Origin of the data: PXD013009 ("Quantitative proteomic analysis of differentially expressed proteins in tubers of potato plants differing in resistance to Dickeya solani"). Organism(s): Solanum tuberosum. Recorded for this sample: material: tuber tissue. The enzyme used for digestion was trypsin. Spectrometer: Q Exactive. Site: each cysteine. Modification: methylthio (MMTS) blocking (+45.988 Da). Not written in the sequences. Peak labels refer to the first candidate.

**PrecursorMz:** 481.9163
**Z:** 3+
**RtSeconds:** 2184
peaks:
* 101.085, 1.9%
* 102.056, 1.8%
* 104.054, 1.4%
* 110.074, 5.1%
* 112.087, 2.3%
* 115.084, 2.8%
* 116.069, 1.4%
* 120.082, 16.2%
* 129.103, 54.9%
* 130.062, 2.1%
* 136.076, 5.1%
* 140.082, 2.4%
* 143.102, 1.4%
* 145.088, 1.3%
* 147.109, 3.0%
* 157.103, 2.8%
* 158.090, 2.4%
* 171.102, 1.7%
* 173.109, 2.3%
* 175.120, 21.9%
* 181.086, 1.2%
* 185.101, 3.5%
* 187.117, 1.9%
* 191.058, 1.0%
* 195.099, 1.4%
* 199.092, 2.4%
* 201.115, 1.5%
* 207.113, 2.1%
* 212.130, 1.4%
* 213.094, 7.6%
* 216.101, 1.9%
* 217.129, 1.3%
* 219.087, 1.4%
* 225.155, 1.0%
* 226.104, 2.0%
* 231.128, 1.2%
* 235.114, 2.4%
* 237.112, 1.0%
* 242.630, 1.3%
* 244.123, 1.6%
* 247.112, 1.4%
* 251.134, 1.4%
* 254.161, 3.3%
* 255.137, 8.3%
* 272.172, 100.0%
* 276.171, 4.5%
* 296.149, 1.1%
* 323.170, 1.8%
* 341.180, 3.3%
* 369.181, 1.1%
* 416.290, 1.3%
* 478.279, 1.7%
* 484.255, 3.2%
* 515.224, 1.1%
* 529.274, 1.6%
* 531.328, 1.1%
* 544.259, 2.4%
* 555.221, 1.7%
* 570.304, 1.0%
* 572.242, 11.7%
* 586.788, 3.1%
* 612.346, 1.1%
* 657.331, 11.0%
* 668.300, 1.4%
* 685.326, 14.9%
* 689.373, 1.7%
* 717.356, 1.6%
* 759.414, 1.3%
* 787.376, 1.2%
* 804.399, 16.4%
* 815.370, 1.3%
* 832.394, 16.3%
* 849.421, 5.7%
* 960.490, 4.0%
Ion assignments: [(175.120, "y1"), (272.172, "y2"), (484.255, "y4"), (242.630, "y4++"), (612.346, "y5"), (759.414, "y6"), (515.224, "b4"), (572.242, "b5"), (685.326, "b6"), (832.394, "b7"), (960.490, "b8"), (529.274, "b9++"), (586.788, "b10++"), (158.090, "y1-NH3"), (254.161, "y2-H2O"), (185.101, "y3-H2O++"), (555.221, "b5-NH3"), (668.300, "b6-NH3"), (815.370, "b7-NH3"), (657.331, "a6"), (804.399, "a7"), (276.171, "internal FK"), (341.180, "internal KPD"), (102.056, "Imm-E"), (112.087, "Imm-R-NH3"), (120.082, "Imm-F")]
Peptide: DRENGLFKPDPR
Assignment confidence: very strong
PTMs: none | Mass error: +0.3 ppm | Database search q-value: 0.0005 | Taxon: Solanum tuberosum | Observed mass: 1442.727 Da